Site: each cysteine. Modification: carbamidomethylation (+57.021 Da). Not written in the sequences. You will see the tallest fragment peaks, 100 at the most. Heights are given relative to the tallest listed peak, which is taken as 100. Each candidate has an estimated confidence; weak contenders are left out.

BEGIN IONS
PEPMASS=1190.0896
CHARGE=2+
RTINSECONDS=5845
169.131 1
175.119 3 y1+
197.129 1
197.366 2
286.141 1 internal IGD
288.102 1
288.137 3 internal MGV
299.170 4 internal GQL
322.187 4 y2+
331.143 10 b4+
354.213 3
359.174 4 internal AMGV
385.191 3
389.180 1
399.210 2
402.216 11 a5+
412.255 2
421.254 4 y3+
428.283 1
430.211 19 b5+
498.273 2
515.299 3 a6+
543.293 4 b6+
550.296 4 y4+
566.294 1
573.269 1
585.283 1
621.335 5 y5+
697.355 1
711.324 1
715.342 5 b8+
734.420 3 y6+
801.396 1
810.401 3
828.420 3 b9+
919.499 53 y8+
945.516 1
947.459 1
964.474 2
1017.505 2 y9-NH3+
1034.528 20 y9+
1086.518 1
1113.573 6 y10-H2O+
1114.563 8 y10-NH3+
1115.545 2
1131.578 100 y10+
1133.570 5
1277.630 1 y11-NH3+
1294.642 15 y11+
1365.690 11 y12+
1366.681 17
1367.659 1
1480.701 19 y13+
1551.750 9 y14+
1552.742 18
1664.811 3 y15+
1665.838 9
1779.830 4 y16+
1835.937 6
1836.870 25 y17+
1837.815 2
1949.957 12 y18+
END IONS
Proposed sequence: AAMGVIGDLADAYPN(deam)GQLAEVFR
Confidence in the match: near certain
Mods: deamidation on N15; Elemental formula: C105H163N27O34S; Monoisotopic mass: 2378.1576 Da; Bond coverage: 18 of 22; Protein's organism: Sordaria macrospora; Precursor neutral mass: 2378.165 Da

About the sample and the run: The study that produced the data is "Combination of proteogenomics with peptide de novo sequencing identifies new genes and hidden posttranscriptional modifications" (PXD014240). Origin (species): Sordaria macrospora. The sample: strain: R19027 (wild type); genotype: wild type; genome: PRJNA391581; material: mycelium; time: 7 days; medium: BMM liquid medium; method: trypsin digestion, pH 8. Digest: trypsin.